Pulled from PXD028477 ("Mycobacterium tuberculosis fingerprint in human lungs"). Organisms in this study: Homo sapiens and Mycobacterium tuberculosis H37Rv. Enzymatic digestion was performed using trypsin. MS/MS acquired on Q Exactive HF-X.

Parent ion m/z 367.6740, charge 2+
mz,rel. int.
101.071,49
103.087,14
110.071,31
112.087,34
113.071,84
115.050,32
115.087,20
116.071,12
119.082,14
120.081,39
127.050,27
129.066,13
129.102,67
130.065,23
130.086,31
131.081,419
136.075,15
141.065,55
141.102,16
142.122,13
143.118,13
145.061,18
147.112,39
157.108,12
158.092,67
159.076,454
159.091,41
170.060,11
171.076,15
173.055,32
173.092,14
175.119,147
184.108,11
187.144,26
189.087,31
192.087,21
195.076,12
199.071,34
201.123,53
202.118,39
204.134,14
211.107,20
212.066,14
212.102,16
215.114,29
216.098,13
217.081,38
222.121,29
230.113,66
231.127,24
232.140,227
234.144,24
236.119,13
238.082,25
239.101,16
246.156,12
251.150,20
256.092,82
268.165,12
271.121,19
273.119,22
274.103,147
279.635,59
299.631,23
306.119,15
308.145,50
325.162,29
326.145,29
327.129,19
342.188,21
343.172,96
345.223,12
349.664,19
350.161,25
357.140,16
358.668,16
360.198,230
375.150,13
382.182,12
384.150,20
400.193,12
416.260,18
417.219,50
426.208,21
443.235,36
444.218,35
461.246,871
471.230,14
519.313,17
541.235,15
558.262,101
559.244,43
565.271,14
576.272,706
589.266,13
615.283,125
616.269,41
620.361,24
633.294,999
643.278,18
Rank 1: TGDTQGR
Confidence: 0.99
Formula: C27H47N11O13 | Theoretical neutral mass: 733.3355 Da | Intensity explained: 80% | Taxon: Homo sapiens | Specificity: one end was not made by the enzyme
Peak labels:
immonium Q: 101.071
immonium R-NH3: 112.087
a2+: 131.081
b2-H2O+: 141.065
int GD-CO: 145.061
y1-H2O+: 157.108
y1-NH3+: 158.092
b2+: 159.076
int GD: 173.055
y1+: 175.119
int DT-CO: 189.087
int DT-H2O: 199.071
int TQ-CO: 202.118
int TQ-H2O: 212.102
y2-NH3+: 215.114
int DT: 217.081
y4-H2O++: 222.121
int TQ: 230.113
y4++: 231.127
y2+: 232.140
b3-H2O+: 256.092
b3+: 274.103
y5-H2O++: 279.635
y6-H2O++: 308.145
y3-H2O+: 342.188
y3-NH3+: 343.172
b4-H2O+: 357.140
parent-H2O++: 358.668
y3+: 360.198
b4+: 375.150
y4-H2O+: 443.235
y4-NH3+: 444.218
y4+: 461.246
y5-H2O+: 558.262
y5-NH3+: 559.244
y5+: 576.272
y6-H2O+: 615.283
y6-NH3+: 616.269
y6+: 633.294